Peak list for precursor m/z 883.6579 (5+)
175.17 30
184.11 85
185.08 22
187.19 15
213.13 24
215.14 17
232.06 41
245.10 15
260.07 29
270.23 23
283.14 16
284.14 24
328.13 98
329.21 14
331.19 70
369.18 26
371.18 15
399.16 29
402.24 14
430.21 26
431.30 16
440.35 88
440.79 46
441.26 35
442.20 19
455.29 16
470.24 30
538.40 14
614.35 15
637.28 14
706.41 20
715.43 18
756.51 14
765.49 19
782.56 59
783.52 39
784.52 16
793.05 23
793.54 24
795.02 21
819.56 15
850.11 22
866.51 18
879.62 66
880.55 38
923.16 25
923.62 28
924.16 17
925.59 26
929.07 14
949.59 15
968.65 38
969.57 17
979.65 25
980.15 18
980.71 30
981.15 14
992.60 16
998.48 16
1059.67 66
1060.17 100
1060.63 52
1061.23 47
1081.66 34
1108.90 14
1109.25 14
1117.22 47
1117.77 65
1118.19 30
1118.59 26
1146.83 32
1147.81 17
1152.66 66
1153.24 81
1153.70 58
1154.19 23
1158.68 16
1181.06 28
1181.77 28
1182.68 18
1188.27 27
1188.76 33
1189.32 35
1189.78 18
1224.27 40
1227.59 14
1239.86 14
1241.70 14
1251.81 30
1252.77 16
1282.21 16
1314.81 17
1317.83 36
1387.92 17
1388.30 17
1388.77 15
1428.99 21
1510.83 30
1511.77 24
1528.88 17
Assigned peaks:
mz,ion
175.17,y1
538.40,y4
782.56,y6
879.62,y7
440.35,y7++
992.60,y8
1146.83,y10
1428.99,y13
923.16,y16++
979.65,y17++
1059.67,y18++
1117.22,y19++
1152.66,y20++
1188.27,y21++
260.07,b2
331.19,b3
430.21,b4
1227.59,b11
614.35,b11++
1528.88,b14
1510.83,b14-H2O
232.06,a2
1314.81,b12 or y12-NH3
783.52,y6 isotope
880.55,y7 isotope
1147.81,y10 isotope
1511.77,b14-H2O isotope
Proposed sequence: (cam)-AMAVLTDHPYASLTLPDDAAADC(cam)LFLRPGQPGLPPFLLHR [favoured, 65%] / AM(cam)AVLTDHPYASLTLPDDAAADC(cam)LFLRPGQPGLPPFLLHR [outside chance, 5%] / something unlisted [outside chance, 30%]
Too few site-determining ions to place the modification firmly.
Measured neutral mass: 4413.253 Da

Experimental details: Protein digestion was performed with trypsin. Fragmentation was carried out by HCD. Fragments were measured at unit resolution, so match them within 0.5 m/z.